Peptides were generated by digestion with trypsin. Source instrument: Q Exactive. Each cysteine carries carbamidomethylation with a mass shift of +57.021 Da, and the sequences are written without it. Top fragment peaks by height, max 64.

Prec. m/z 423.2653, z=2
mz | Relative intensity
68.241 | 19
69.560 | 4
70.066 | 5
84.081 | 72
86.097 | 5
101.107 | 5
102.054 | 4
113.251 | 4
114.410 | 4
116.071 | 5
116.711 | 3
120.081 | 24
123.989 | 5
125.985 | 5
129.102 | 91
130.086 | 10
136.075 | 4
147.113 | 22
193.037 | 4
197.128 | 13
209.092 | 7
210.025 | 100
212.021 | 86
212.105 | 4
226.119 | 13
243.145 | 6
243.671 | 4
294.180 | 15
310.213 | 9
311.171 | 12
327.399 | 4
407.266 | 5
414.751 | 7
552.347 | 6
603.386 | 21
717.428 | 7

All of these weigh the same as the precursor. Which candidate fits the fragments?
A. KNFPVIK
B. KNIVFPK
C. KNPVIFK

C; KNPVIFK. Count of matched b and y ions: 4 for A, 4 for B and 7 for C.

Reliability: 99%
Annotation: 147.113 y1, 294.180 y2, 407.266 y3, 603.386 y5, 717.428 y6, 243.145 b2, 552.347 b5, 129.102 y1-H2O, 130.086 y1-NH3, 226.119 b2-NH3, 101.107 a1, 414.751 precursor-NH3 2+, 310.213 internal PVI, 311.171 internal NPV, 70.066 imm. P, 84.081 imm. K-NH3, 86.097 imm. L/I, 120.081 imm. F